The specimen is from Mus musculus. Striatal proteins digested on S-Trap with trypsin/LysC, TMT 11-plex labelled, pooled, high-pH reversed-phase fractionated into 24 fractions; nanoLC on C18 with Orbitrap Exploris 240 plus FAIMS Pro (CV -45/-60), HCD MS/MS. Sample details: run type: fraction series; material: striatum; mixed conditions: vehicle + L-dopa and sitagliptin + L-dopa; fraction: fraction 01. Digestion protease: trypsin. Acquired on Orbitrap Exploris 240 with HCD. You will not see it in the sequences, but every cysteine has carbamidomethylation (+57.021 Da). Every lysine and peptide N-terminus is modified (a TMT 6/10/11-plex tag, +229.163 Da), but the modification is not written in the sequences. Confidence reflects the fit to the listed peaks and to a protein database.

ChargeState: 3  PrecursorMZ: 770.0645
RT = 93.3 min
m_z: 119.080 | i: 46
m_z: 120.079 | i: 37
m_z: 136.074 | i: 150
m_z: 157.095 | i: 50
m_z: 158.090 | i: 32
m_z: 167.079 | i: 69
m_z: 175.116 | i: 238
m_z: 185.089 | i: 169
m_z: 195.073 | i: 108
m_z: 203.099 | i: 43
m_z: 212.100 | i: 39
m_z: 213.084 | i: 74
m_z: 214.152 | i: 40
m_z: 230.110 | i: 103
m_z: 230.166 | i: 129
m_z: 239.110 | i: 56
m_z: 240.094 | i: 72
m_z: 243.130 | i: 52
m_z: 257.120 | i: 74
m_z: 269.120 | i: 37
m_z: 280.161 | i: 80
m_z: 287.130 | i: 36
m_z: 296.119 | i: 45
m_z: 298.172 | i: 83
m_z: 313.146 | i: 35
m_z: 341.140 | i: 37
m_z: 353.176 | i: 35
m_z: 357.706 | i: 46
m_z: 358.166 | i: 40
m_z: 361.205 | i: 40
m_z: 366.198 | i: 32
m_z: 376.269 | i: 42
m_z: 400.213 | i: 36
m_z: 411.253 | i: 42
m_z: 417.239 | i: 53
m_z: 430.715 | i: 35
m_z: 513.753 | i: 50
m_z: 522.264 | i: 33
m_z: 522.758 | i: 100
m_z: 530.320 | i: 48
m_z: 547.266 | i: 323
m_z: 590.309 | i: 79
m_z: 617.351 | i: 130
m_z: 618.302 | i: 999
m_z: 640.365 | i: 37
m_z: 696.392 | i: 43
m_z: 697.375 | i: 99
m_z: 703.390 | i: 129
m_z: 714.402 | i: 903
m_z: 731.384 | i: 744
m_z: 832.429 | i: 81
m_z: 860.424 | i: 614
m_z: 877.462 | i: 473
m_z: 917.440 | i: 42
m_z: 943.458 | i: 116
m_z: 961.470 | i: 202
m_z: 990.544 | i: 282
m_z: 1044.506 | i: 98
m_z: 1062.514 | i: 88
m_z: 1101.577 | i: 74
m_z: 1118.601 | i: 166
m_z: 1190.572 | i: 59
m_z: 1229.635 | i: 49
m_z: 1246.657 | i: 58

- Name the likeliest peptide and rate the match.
  MGEAIETTQQLYPSLLER - 99%

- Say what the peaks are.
  136.07: Imm-Y
157.10: int. PS-CO
158.09: y1-NH3
167.08: int. PS-H2O
175.12: y1
185.09: int. PS
203.10: int. TT
212.10: int. TQ-H2O
230.11: int. TQ
230.17: whole tag
243.13: int. IE
257.12: int. QQ
280.16: int. PSL-H2O
287.13: y2-NH3
298.17: int. PSL
357.71: y6++
358.17: int. TQQ
361.21: b1
400.21: y3-NH3
411.25: int. PSLL
417.24: y3
530.32: y4
547.27: b3
590.31: a4
617.35: y5
618.30: b4
696.39: y6-H2O
697.38: y6-NH3
703.39: a5
714.40: y6
731.38: b5
832.43: a6
860.42: b6
877.46: y7
943.46: b7-H2O
961.47: b7
990.54: y8
1044.51: b8-H2O
1062.51: b8
1101.58: y9-NH3
1118.60: y9
1190.57: b9
1229.64: y10-NH3
1246.66: y10